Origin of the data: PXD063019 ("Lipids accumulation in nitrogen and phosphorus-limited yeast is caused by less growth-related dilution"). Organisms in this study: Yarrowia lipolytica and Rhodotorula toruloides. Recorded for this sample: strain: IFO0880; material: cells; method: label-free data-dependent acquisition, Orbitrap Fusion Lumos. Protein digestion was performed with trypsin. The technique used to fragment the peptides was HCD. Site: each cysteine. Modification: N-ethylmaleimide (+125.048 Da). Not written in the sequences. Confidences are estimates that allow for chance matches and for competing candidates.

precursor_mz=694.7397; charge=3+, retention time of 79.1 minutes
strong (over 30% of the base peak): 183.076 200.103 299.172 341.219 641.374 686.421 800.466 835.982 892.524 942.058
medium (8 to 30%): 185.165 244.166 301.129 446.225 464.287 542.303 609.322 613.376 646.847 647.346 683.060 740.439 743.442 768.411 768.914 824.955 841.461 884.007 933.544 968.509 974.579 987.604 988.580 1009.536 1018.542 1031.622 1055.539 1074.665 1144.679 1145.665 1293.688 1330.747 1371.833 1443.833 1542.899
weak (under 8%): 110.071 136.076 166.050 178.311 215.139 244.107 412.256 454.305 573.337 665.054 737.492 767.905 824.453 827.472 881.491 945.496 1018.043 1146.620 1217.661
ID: AQVLANNPTVSHLVALLPPK (almost certain)
Molecular formula: C95H160N26O26
Calculated monoisotopic mass: 2081.1997 Da
Precursor mass error: -1.2 ppm
Explained intensity: 60%
Bonds covered: 11 of 19
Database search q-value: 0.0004
Precursor neutral mass: 2081.197 Da
Order taken from the database: A1-Q2, P8-V10, S11-L13, V14-L16, P19-K20
Fragment ions:
200.10	b2
341.22	y3
835.98	y16^2+
892.52	y17^2+
942.06	y18^2+
299.17	b3
686.42	y13^2+
800.47	y15^2+
183.08	b2-NH3
1371.83	y13
1074.67	y10
743.44	y14^2+
933.54	y18-NH3^2+
884.01	y17-NH3^2+
244.17	y2
827.47	y16-NH3^2+
737.49	y7
110.07	immonium H
412.26	b4
454.31	y4